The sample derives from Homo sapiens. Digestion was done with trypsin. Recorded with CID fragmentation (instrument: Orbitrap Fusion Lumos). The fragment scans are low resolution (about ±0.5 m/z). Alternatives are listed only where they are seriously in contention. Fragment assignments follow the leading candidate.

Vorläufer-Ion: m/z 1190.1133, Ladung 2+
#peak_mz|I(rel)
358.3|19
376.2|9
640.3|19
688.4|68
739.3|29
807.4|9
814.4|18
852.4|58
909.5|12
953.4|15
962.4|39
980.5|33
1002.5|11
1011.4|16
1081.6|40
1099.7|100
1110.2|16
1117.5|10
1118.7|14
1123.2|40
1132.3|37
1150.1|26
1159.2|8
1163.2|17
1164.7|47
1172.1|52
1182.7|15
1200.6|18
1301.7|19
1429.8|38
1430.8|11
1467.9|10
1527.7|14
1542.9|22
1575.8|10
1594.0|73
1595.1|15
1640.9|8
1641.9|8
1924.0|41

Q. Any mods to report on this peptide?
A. Yes, report a TMT 6/10/11-plex tag on the N-terminus, phosphorylation on S15 and a TMT 6/10/11-plex tag on K19.

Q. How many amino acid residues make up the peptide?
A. The peptide is 19 residues long.

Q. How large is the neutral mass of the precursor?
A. In daltons, 2378.212, from (m/z − 1.00728) × 2.

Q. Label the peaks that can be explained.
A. 358.3 b1 or y1-H2O, 376.2 y1, 640.3 b4, 688.4 y4, 739.3 b5, 814.4 y6-H3PO4, 852.4 b6, 909.5 b7, 962.4 y18-H3PO4++ or b8-H2O, 980.5 b8, 1002.5 y8-H3PO4, 1011.4 y18++, 1081.6 b9, 1164.7 b10-H2O, 1182.7 b10, 1200.6 y10-H3PO4, 1301.7 y11-H3PO4, 1429.8 y13-H3PO4, 1430.8 y13-H3PO4 isotope, 1467.9 b13, 1527.7 y13, 1542.9 y14-H3PO4, 1640.9 y14, 1924.0 y18-H3PO4

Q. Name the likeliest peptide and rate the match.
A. (tmt)-QPGQVIGATTPSTGS(ph)PTNK(tmt)
ID confidence: 95%

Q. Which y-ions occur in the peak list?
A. y1, y4, y13, y14 and y18.